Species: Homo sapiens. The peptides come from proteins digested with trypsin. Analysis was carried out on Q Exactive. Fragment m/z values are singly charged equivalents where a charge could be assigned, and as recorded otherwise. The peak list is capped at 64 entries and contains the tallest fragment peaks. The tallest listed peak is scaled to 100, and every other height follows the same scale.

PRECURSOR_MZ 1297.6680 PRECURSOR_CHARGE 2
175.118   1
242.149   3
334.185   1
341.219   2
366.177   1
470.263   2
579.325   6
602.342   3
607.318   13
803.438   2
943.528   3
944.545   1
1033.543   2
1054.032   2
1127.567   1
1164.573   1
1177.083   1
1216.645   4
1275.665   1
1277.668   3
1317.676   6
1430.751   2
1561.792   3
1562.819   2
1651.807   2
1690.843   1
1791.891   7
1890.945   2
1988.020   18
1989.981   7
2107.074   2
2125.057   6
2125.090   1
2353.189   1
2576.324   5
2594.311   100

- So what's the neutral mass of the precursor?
  Applying (m/z − 1.00728) × 2 yields 2593.321 Da.

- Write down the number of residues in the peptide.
  Residue count: 22.

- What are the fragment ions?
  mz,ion
175.118,y1 +R
602.342,y4 +WQL
943.528,y7 +LVE
1216.645,y10 +GTD
1317.676,y11 +T
1430.751,y12 +I
1561.792,y13 +M
1690.843,y14 +E
1791.891,y15 +T
1890.945,y16 +V
1988.020,y17 +P
2125.090,y18 +H
1127.567,y19 2+ +E
2353.189,y20 +V
1177.083,y20 2+
242.149,b2 +LQ
341.219,b3 +V
470.263,b4 +E
607.318,b5 +H
803.438,b7 +PV
1033.543,b9 +TE
1164.573,b10 +M
1277.668,b11 +I
1651.807,b15
2107.074,y18-H2O
1054.032,y18-H2O 2+
579.325,a5
2594.311,precursor
334.185,internal HPV
366.177,internal VEH

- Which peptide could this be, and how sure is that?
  {"LQVEHPVTEMITGTDLVEWQLR": 0.99}

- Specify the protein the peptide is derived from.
  Methylcrotonoyl-CoA carboxylase subunit alpha, mitochondrial (MCCC1, Q96RQ3), residues 340 to 361.

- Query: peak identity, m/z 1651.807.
  At m/z 1651.807 the ion is b15, which denotes the first 15 residues (LQVEHPVTEMITGTD), charge 1+.

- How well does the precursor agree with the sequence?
  Theoretical m/z = 1297.6678, thus error = +0.2 ppm.

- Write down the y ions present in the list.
  y1, y4, y7, y10, y11, y12, y13, y14, y15, y16, y17, y18, y19 and y20.